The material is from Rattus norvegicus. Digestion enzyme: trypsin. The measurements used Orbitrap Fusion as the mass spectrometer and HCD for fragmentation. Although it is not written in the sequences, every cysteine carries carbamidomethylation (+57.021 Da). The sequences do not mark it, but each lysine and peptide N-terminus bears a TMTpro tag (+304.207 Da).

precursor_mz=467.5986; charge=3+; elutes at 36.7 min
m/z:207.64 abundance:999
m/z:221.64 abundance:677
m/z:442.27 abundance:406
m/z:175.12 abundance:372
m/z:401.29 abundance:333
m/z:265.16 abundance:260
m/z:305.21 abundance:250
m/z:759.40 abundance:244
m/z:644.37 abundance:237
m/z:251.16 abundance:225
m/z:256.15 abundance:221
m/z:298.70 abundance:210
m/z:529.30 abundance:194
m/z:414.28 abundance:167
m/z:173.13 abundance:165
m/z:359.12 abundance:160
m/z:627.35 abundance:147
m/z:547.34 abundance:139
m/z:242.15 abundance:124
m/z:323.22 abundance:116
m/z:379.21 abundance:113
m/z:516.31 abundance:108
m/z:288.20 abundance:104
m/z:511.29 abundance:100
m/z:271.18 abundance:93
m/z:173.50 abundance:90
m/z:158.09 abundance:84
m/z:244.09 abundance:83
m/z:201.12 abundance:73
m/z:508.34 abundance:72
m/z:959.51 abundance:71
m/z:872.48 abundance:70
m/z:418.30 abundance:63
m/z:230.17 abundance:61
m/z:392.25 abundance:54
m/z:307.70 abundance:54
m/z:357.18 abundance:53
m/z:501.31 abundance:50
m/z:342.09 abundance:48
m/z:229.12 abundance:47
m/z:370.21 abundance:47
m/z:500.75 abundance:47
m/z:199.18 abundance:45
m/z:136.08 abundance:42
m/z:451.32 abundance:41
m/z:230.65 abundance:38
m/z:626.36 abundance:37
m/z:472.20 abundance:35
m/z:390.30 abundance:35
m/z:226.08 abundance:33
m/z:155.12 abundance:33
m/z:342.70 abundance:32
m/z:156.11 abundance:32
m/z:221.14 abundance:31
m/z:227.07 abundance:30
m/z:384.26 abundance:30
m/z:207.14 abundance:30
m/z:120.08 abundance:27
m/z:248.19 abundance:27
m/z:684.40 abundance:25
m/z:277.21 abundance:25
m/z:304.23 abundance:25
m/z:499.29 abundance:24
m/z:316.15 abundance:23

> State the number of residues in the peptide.
It contains 9 residues.

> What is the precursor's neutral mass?
Using (m/z − 1.00728) × 3, the mass is 1399.774 Da.

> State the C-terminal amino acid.
R (arginine).

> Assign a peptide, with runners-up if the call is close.
HSLDQDLLR
Posterior probability: 0.99

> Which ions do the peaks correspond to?
- 175.12: y1
- 288.20: y2
- 401.29: y3
- 516.31: y4
- 644.37: y5
- 759.40: y6
- 872.48: y7
- 959.51: y8
- 442.27: b1
- 221.64: b1++
- 529.30: b2
- 265.16: b2++
- 379.21: b4++
- 500.75: b6++
- 158.09: y1-NH3
- 271.18: y2-NH3
- 384.26: y3-NH3
- 499.29: y4-NH3
- 626.36: y5-H2O
- 627.35: y5-NH3
- 511.29: b2-H2O
- 256.15: b2-H2O++
- 370.21: b4-H2O++
- 414.28: a1
- 501.31: a2
- 173.13: internal SL-CO
- 201.12: internal SL
- 229.12: internal LD
- 244.09: internal DQ
- 316.15: internal SLD
- 357.18: internal LDQ
- 359.12: internal DQD
- 472.20: internal LDQD
- 305.21: tag ion